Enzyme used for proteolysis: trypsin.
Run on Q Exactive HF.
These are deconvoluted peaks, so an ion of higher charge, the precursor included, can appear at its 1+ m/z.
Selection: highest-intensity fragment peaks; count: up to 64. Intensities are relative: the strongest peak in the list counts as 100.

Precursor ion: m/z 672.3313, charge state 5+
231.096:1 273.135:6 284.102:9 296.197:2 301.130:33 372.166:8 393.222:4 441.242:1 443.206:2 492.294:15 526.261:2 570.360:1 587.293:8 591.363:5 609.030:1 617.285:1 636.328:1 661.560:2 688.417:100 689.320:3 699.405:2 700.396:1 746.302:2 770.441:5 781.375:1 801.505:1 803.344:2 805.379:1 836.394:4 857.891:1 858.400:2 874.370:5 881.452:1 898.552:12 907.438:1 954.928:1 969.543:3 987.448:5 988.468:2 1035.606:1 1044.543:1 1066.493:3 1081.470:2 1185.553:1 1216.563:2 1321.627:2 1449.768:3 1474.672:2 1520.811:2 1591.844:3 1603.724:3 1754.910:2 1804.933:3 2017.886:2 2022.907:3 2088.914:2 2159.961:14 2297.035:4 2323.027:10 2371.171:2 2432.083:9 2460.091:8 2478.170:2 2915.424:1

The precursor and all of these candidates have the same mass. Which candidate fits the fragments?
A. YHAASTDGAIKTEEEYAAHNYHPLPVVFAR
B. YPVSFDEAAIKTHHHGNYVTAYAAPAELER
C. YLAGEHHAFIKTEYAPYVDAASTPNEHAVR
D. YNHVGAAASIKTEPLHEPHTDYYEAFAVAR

Which one? A, YHAASTDGAIKTEEEYAAHNYHPLPVVFAR.

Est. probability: 0.99
Matched peaks:
- internal-TE, 231.096
- a2, 273.135
- internal-PVV, 296.197
- b2, 301.130
- b3, 372.166
- y3, 393.222
- b4, 443.206
- y4, 492.294
- y5, 591.363
- y6, 688.417
- b7, 746.302
- y7, 801.505
- b8, 803.344
- b9, 874.370
- y8, 898.552
- b18^2, 954.928
- b10, 987.448
- y9, 1035.606
- y12, 1449.768
- b14, 1474.672
- y13, 1520.811
- y14, 1591.844
- b15, 1603.724
- y15, 1754.910
- b20, 2159.961
- b21, 2323.027
- y20, 2371.171
- a22, 2432.083
- b22, 2460.091
- y26, 2915.424